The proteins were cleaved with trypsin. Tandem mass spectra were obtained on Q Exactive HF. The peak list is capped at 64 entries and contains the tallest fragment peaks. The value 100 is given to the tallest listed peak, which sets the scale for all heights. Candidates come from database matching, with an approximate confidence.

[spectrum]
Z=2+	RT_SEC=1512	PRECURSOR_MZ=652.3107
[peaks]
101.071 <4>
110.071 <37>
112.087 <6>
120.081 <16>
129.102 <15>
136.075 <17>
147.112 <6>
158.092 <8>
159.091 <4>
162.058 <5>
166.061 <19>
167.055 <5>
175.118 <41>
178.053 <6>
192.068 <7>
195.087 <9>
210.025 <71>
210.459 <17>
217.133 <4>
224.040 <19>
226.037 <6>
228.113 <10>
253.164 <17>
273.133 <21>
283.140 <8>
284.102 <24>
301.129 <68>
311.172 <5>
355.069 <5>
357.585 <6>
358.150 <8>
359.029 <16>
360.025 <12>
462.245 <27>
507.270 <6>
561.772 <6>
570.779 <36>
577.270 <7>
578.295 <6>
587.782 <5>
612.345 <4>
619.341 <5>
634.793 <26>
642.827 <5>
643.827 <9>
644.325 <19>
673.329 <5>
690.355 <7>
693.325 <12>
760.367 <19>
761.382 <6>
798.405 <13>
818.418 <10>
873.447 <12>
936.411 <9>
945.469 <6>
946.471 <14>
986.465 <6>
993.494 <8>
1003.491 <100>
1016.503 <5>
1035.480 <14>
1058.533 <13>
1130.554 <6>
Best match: YHGQQIDTWR, probability 0.99
PTMs: none; Calculated monoisotopic mass: 1302.6105 Da; Explained intensity: 47%; Bond coverage: 8 of 9; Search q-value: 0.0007; Stretches of unproven order: T8-W9
Peak identities: {"y8": 1003.491, "b2": 301.129, "y1": 175.118, "H immonium": 110.071, "y9++": 570.779, "y3": 462.245, "a2": 273.133, "Y immonium": 136.075, "y7": 946.471, "y6": 818.418, "internal HG": 195.087, "b3": 358.150, "y1-NH3": 158.092, "y4": 577.270, "y5": 690.355, "R-NH3 immonium": 112.087, "y8-NH3": 986.465, "y9-H2O++": 561.772, "y5-NH3": 673.329, "Q immonium": 101.071, "W immonium": 159.091}